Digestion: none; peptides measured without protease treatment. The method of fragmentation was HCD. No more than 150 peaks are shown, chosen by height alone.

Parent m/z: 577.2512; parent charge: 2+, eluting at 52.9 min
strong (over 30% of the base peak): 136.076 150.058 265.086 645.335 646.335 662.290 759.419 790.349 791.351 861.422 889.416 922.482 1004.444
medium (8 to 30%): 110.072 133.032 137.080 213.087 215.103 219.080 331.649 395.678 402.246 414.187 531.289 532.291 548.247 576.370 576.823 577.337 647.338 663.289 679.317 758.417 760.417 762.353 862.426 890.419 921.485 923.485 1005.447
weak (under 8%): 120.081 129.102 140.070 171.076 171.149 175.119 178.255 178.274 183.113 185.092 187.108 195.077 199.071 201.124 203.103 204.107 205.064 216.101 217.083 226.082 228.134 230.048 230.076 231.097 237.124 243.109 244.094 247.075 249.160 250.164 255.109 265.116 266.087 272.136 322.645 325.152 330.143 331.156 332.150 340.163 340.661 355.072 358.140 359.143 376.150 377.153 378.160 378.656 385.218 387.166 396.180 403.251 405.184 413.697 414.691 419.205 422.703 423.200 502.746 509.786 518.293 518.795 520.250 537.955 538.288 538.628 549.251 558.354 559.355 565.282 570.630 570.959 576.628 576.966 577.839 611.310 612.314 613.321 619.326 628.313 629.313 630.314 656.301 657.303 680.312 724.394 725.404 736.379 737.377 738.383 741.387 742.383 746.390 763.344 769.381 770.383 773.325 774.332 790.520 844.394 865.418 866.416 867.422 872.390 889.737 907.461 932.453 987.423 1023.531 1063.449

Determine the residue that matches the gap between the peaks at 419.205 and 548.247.
Spacing 129.042 -> glutamate (E), residue mass 129.043.

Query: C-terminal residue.
Methionine (M).

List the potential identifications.
1. DRFENQVDM - very high

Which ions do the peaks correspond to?
imm F: 120.081
y(1): 150.058
y(2)-H2O: 247.075
b(2)-NH3: 255.109
y(2): 265.086
y(2) isotope: 266.087
b(2): 272.136
b(5)-H2O++: 322.645
b(5)++: 331.649
b(5)++ isotope: 332.150
b(6)-NH3++: 387.166
b(6)++: 395.678
b(6)++ isotope: 396.180
b(3): 419.205
a(4): 520.250
b(4): 548.247
b(4) isotope: 549.251
b(5): 662.290
b(5) isotope: 663.289
a(6): 762.353
b(6)-NH3: 773.325
b(6)-NH3 isotope: 774.332
b(6): 790.349
b(6) isotope: 791.351
a(7): 861.422
a(7) isotope: 862.426
b(7)-NH3: 872.390
b(7): 889.416
b(7) isotope: 890.419
b(8)-NH3: 987.423
b(8): 1004.444
b(8) isotope: 1005.447

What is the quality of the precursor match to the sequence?
The mass error is +0.8 ppm, as the calculated m/z is 577.2508.

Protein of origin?
Short transient receptor potential channel 4-associated protein (TRPC4AP, Q8TEL6), residues 636 to 644.

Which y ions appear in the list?
y1 and y2.

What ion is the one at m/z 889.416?
m/z 889.416 corresponds to b(7), i.e. the first 7 residues (DRFENQV), charge 1+.